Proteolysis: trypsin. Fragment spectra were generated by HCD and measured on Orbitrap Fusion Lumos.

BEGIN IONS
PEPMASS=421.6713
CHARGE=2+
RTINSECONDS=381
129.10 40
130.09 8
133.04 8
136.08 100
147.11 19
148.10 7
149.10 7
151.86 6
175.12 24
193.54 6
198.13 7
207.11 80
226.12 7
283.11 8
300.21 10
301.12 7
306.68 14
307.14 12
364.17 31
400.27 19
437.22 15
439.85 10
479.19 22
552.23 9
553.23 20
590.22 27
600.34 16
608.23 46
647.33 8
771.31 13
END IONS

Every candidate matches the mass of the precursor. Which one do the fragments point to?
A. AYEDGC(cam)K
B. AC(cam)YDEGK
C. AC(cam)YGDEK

AYEDGC(cam)K, listed as A.

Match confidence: 99%
Labelled peaks:
129.10  y1-H2O
130.09  y1-NH3
133.04  immonium C(cam)
136.08  immonium Y
147.11  y1
207.11  a2
307.14  y2
364.17  y3
479.19  y4
590.22  y5-H2O
608.23  y5
771.31  y6